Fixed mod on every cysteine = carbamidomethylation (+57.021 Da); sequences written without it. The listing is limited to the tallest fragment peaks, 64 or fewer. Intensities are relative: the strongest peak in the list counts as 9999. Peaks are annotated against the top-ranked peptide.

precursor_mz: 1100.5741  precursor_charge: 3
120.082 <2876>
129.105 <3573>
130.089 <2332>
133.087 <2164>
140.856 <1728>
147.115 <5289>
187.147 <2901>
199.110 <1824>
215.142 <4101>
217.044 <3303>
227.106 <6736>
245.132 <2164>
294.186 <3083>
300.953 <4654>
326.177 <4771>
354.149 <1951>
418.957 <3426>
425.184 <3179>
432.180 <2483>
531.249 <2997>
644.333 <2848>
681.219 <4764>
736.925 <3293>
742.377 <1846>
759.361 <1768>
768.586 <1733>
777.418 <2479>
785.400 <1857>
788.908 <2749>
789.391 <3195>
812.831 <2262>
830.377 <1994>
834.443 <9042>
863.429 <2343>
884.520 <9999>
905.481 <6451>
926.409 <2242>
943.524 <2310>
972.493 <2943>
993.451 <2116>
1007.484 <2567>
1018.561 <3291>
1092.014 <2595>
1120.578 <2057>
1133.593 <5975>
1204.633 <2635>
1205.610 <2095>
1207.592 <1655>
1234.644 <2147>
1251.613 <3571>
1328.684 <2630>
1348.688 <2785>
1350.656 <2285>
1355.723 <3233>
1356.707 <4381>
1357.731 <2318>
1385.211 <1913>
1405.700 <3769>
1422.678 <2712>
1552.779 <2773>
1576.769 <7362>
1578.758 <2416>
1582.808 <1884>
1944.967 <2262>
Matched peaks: 147.115 y1 | 777.418 y7 | 834.443 y8 | 905.481 y9 | 1018.561 y10 | 1133.593 y11 | 1204.633 y12 | 1348.688 y14 | 1405.700 y15 | 1552.779 y16 | 972.493 y19^2 | 1328.684 y26^2 | 1385.211 y27^2 | 432.180 b5 | 531.249 b6 | 644.333 b7 | 759.361 b8 | 1356.707 b14 | 129.105 y1-H2O | 130.089 y1-NH3 | 120.082 Imm-F
Top hit: ASSGEVIN[+0.9840]AIADKVPFFFGGSADLAGSNNTTIK
Chance of being right: 0.95
PTMs: deamidation on N8; Bond coverage: 15 of 32; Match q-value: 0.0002; Protein's organism: Brochothrix thermosphacta; Stretches of unproven order: A1-E5, A9-V14, P15-F17, G20-S21, S27-I32

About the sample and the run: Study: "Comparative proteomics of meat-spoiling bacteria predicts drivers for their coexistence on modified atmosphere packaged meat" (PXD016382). Experimental condition: material: bacterial cells; medium: meat simulation medium; time: exponential growth phase. The peptides come from proteins digested with trypsin. Acquired on Q Exactive HF-X with HCD.